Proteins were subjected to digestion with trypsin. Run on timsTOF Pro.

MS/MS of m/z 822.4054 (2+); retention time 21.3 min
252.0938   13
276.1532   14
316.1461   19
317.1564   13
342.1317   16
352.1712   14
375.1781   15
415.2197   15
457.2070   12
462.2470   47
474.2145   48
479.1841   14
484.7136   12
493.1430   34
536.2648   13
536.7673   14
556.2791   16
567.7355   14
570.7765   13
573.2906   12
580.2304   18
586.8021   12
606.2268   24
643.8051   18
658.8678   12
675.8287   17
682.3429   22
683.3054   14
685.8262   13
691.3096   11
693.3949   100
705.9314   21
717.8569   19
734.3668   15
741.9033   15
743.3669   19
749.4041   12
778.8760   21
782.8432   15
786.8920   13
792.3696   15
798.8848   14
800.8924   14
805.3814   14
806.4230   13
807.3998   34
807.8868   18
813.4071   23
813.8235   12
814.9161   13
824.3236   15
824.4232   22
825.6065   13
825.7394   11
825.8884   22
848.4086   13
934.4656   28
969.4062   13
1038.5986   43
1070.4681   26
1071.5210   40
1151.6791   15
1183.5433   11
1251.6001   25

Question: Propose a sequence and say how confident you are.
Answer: ASSLDVHEETISVEK, firm, 99%

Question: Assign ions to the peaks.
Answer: 276.15 = y2 | 462.25 = y4 | 934.47 = y8 | 1071.52 = y9 | 536.26 = y9++ | 743.37 = y13++ | 786.89 = y14++ | 474.21 = b5 | 484.71 = b9++ | 734.37 = y13-H2O++ | 675.83 = b13-H2O++ | 316.15 = int SLD | 536.77 = y9++ 13C

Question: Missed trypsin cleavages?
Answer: No, none.